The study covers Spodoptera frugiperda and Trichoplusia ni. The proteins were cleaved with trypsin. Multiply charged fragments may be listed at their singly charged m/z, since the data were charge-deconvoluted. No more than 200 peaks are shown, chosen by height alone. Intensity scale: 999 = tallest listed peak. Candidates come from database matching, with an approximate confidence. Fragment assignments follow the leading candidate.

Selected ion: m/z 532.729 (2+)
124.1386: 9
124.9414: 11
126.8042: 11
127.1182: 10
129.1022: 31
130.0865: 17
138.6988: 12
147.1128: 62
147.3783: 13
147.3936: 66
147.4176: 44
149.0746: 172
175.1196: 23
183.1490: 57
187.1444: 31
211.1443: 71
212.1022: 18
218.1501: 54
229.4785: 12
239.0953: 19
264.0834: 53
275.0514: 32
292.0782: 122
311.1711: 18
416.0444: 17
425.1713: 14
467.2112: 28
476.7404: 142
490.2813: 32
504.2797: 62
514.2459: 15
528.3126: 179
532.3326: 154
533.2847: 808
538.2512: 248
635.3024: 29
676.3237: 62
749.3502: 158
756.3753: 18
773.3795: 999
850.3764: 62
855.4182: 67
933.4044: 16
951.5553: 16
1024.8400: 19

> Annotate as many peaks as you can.
175.1196 = y1, 264.0834 = a2, 292.0782 = b2, 467.2112 = y8²⁺, 504.2797 = y4, 676.3237 = y6, 773.3795 = y7, 933.4044 = y8

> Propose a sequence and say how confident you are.
MC(cam)PGDELSR (prob. 99%)

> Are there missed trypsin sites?
No, none.

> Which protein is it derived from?
Cytochrome P450 CYP306A1 (A0A5Q0TZG9, Spodoptera frugiperda), residues 483 to 491; it is shared, with other genes numbering 2.

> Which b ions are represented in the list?
b2.